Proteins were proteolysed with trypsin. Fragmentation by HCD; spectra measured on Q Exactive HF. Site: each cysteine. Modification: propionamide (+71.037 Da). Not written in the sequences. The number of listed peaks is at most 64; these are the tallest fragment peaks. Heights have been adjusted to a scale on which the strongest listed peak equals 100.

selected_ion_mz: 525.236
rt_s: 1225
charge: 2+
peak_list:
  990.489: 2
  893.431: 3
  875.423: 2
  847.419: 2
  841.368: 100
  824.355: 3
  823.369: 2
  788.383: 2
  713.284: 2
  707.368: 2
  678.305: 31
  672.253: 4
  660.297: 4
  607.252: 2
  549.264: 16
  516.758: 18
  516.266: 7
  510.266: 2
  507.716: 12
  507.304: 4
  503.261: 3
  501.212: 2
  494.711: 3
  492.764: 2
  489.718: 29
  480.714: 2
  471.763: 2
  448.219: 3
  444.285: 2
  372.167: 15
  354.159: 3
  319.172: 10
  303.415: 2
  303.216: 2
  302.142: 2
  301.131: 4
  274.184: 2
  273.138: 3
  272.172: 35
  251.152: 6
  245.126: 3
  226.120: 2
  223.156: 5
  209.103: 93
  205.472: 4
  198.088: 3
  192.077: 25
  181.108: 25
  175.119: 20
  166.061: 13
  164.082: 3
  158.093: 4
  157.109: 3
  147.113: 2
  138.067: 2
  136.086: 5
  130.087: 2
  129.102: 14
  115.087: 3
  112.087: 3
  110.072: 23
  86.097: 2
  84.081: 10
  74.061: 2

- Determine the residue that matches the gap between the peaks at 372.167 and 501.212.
  The interval measures 129.045 and matches glutamate (E), residue mass 129.043.

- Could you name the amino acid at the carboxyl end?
  R, arginine.

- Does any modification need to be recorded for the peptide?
  Modifications to report: none.

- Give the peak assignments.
    175.12 y1
  319.17 y3
  448.22 y4
  549.26 y5
  678.31 y6
  841.37 y7
  489.72 y8(2+)
  209.10 b2
  372.17 b3
  501.21 b4
  157.11 y1-H2O
  158.09 y1-NH3
  245.13 y2-NH3
  302.14 y3-NH3
  660.30 y6-H2O
  480.71 y8-H2O(2+)
  354.16 b3-H2O
  713.28 b6-H2O
  181.11 a2
  301.13 internal-HY
  74.06 imm T
  110.07 imm H
  112.09 imm R-NH3

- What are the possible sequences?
  AHYETEGSR
Assignment confidence: firm

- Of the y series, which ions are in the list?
  y1, y3, y4, y5, y6, y7 and y8.

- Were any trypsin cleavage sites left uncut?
  Zero missed sites.

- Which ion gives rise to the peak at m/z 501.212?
  The ion observed at m/z 501.212 is b4. It represents the first 4 residues (AHYE), charge 1+.

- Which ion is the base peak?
  The signal at m/z 841.368 is annotated y7: the last 7 residues (YETEGSR), charge 1+.